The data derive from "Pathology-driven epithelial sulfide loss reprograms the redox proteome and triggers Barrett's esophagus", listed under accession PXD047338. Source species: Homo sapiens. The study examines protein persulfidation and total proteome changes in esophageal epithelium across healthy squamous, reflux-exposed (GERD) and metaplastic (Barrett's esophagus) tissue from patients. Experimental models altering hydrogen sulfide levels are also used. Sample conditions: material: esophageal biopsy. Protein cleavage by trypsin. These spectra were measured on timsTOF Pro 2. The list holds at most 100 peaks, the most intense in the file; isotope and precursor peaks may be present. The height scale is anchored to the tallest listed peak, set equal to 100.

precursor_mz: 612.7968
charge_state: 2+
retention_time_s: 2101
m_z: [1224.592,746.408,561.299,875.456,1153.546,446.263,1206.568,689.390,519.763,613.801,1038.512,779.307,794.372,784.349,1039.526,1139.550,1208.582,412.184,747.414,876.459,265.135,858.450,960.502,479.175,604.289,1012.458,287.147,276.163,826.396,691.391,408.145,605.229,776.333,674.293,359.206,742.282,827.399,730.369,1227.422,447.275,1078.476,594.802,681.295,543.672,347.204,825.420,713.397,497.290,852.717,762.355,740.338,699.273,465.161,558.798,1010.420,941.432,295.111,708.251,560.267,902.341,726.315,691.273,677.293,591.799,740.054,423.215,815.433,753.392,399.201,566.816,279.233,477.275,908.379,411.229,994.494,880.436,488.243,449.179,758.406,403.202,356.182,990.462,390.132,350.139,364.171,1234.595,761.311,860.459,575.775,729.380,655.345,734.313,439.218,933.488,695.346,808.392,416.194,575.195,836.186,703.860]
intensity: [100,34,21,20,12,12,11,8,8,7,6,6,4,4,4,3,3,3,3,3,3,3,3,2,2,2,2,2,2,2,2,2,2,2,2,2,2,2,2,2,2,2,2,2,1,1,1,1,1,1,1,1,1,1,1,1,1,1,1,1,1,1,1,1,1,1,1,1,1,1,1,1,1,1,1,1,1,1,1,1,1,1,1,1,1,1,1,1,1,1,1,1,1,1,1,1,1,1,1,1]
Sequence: ADYEGKDVATR - almost certain
PTMs: none
Intensity explained: 38%
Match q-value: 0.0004
Protein match: Zinc finger protein 185 (ZNF185, O15231)
Location: 406-416
Organism: Homo sapiens
Cleavage: one end was not made by the enzyme
Order taken from the database: T10-R11
Peak assignments: y2 276.16; y3 347.20; y4 446.26; y5 561.30; y6 689.39; y7 746.41; y8 875.46; y9 1038.51; y9 2+ 519.76; y10 1153.55; b3 350.14; b4 479.18; b7 779.31; y7-NH3 729.38; b7-H2O 761.31; precursor-NH3 2+ 604.29; int DYEG 465.16; y7 13C 747.41; y8 13C 876.46